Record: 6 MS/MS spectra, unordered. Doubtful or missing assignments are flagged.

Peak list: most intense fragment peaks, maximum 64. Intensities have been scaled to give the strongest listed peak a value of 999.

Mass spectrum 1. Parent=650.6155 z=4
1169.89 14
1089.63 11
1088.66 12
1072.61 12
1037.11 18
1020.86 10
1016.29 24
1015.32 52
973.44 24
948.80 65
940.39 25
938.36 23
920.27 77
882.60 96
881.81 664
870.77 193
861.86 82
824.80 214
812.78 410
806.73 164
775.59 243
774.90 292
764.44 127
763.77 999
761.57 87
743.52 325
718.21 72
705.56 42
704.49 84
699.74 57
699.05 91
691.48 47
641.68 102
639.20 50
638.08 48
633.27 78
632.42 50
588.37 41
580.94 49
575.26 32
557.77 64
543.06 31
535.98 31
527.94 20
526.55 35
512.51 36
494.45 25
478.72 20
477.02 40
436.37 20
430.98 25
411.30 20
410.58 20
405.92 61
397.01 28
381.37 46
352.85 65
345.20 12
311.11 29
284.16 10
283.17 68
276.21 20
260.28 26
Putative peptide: FKYAQSLNVNAH[Carbamidomethyl]PVIVGPITFVK, 0.70
Fragment matches: 276.21 b2 | 352.85 y6²⁺ | 381.37 y7²⁺ | 494.45 y4 | 704.49 y6 | 705.56 y6 M+1 | 718.21 y13²⁺ | 743.52 y7-H2O | 761.57 y7 | 764.44 b13²⁺ | 774.90 y14²⁺ | 824.80 y15²⁺ | 861.86 b15-H2O²⁺ or b15-NH3²⁺ | 870.77 b15²⁺ | 881.81 y16²⁺ | 920.27 b16²⁺ | 948.80 b17²⁺

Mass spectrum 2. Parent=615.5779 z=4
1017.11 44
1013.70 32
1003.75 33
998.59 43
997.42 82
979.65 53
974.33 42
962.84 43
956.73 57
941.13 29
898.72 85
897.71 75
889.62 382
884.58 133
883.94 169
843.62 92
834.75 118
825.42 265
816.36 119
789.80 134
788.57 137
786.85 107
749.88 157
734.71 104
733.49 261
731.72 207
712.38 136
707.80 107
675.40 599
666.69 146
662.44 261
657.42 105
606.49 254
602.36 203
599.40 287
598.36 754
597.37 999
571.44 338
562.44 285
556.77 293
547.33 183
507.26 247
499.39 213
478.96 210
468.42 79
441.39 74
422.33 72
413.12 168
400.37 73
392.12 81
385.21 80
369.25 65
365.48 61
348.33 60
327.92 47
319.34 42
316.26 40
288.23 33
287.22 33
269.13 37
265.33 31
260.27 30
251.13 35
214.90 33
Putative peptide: QLVDEIAEVLSNSVSTVIVDYR[Label:13C(6)15N(4)], 0.85
Calculated monoisotopic mass: 2458.2831 Da
Intensity explained: 19%
Bonds covered: 6 of 21
From protein: Large ribosomal subunit protein uL10 (rplJ, A6QEJ1)
Fragment matches: 348.33 y2 | 562.44 y4 | 657.42 y5-H2O | 675.40 y5 | 731.72 y13²⁺ | 749.88 b14²⁺ | 843.62 b16²⁺ | 883.94 b17-H2O²⁺ | 979.65 b9-H2O | 997.42 b9 | 998.59 b9 M+1

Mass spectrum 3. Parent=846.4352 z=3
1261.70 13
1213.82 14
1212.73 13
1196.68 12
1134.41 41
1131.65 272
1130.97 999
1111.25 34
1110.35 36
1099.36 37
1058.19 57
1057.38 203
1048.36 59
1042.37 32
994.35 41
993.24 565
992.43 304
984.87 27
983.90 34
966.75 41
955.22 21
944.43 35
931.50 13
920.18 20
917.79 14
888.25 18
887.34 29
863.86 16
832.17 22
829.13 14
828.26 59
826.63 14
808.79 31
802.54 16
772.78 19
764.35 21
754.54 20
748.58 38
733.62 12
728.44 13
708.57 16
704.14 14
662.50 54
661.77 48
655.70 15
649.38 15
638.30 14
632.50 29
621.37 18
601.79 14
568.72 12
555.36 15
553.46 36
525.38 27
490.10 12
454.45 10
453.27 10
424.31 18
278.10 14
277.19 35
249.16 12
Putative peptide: DC[Carbamidomethyl]SIVEINPLVTTADGDVLALDAK[Label:13C(6)15N(2)], 0.90
Calculated monoisotopic mass: 2536.2822 Da
Intensity explained: 12%
Bonds covered: 3 of 23
From protein: Succinate--CoA ligase [ADP-forming] subunit beta (sucC, A6QGE5)
Fragment matches: 525.38 y5 | 662.50 b12-H2O²⁺ | 748.58 b14-H2O²⁺ | 1099.36 b21²⁺ | 1131.65 y22²⁺

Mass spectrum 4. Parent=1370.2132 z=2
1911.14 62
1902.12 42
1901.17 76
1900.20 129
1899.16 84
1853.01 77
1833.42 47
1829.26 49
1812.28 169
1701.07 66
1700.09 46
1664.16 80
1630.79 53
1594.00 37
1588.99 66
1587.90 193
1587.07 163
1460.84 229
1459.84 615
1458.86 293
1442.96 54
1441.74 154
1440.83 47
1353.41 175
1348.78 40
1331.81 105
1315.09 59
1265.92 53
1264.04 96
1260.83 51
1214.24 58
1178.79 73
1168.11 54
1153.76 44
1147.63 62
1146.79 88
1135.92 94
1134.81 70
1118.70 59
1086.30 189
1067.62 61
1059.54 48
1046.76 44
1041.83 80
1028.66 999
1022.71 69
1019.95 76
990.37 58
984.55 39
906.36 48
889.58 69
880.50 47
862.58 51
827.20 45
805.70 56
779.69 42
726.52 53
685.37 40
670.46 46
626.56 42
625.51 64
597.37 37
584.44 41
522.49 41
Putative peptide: LTVAANN[Deamidated]GVAQIKPTNSGLYTTVYDK, 0.55 or LTVAANNGVAQ[Deamidated]IKPTNSGLYTTVYDK, 0.20 or LTVAAN[Deamidated]NGVAQIKPTNSGLYTTVYDK, 0.05
The peaks do not settle the modification site.
Fragment matches, assuming the first: 625.51 y5 | 685.37 b7 | 726.52 y6 | 889.58 y7 | 1022.71 b11-H2O | 1059.54 y9 | 1146.79 y10 | 1147.63 y10 M+1 | 1153.76 b12 | 1260.83 y11 | 1440.83 y13-H2O | 1441.74 y13-NH3 | 1458.86 y13 | 1587.07 y14 | 1587.90 y14 M+1 | 1594.00 b16 | 1664.16 b17-NH3 | 1700.09 y15 | 1899.16 y17

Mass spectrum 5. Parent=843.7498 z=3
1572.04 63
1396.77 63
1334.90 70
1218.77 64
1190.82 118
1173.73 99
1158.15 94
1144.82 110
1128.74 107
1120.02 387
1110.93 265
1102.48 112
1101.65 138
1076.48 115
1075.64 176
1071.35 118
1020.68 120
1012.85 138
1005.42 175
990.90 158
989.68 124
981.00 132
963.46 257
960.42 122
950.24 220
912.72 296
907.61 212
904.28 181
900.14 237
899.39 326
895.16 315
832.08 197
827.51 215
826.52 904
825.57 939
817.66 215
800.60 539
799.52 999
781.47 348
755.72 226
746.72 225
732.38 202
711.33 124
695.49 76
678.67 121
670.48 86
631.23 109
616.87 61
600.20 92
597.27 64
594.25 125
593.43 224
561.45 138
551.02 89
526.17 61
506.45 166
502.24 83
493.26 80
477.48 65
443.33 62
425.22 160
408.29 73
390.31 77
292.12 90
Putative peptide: MC[Carbamidomethyl]PIETPEGPNIGLINSLSSYAR[Label:13C(6)15N(4)], 0.90 or MC[Carbamidomethyl]PLETPEGPNIGLINSLSSYAR[Label:13C(6)15N(4)], 0.05
Mass alone cannot separate the I and L versions.
Calculated monoisotopic mass: 2528.2279 Da
Intensity explained: 31%
Bonds covered: 13 of 22
From protein: DNA-directed RNA polymerase subunit beta (rpoB, A6QEJ4)
Fragment matches, assuming the first: 292.12 b2 | 502.24 b4 | 506.45 y4 | 593.43 y5 | 631.23 b5 | 670.48 b12²⁺ | 732.38 b6 | 746.72 b14-H2O²⁺ | 755.72 b14²⁺ | 899.39 y17²⁺ | 907.61 y8 | 912.72 b17²⁺ | 950.24 y18²⁺ | 1012.85 b19²⁺ | 1020.68 y9 | 1071.35 y20²⁺ | 1110.93 y21-H2O²⁺ | 1120.02 y21²⁺ | 1128.74 b21-H2O²⁺ | 1190.82 y11 | 1396.77 b13 | 1572.04 y15

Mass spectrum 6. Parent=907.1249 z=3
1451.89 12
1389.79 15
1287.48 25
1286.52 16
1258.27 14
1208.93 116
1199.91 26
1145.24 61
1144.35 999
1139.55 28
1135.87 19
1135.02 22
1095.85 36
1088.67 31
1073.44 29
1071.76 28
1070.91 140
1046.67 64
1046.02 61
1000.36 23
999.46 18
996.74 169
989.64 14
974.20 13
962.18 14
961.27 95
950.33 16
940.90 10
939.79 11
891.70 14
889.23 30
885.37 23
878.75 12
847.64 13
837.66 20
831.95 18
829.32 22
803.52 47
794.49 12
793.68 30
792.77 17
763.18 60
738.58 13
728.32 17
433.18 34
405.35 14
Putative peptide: FGVEPVVAINAFIH[Carbamidomethyl]DTDAEVEYVK, 0.35 or FGVEPVVAINAFIHDTD[Carbamidomethyl]AEVEYVK, 0.15 or FGVEPVVAINAFIHD[Carbamidomethyl]TDAEVEYVK, 0.15
The peaks do not settle the modification site.
Fragment matches, assuming the first: 433.18 b4 | 763.18 y20³⁺ | 837.66 y7 | 961.27 y16²⁺ | 996.74 y17²⁺ | 1046.02 y18²⁺ | 1095.85 y19²⁺ | 1135.02 y20-H2O²⁺ | 1144.35 y20²⁺ | 1208.93 y21²⁺ | 1287.48 b23²⁺

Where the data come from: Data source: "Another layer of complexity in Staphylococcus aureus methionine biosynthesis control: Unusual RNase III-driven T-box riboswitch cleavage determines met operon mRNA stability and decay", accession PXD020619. The analysed material came from Staphylococcus aureus subsp. aureus str. Newman. Proteins were subjected to digestion with trypsin. The fragment scans are low resolution (about ±0.5 m/z).